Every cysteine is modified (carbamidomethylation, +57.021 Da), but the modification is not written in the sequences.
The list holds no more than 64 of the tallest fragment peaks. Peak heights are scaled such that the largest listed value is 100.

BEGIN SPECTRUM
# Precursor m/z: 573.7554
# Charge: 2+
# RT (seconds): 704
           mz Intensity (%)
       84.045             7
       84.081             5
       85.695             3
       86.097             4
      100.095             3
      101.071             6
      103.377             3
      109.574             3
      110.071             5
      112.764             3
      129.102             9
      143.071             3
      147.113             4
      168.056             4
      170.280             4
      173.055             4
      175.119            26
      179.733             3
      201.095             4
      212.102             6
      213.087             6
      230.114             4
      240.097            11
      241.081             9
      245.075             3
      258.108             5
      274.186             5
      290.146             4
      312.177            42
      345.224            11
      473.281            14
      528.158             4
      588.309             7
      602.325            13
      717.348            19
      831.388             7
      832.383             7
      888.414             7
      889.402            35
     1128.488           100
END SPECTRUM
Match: QEGDDEQAVR
Confidence in the match: 99%
Error: +1.2 ppm; Matched intensity: 43%; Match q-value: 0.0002; Stretches of unproven order: Q1-E2
What each peak is:
84.045: immonium E-18
101.071: a1
173.055: GD internal
175.119: y1
230.114: a2
240.097: b2-18
241.081: b2-17
245.075: DE internal
258.108: b2
274.186: y2
345.224: y3
473.281: y4
528.158: b5-17
602.325: y5
717.348: y6
832.383: y7
889.402: y8

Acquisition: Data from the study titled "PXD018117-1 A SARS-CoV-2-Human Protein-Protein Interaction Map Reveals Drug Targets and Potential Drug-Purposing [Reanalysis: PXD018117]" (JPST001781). Affinity-purification mass spectrometry was used to map physical interactions between 26 SARS-CoV-2 proteins, used as baits, and human host proteins in cultured human cells, to find druggable host factors. The digesting enzyme was trypsin. Mass spectrometer used: Q Exactive Plus.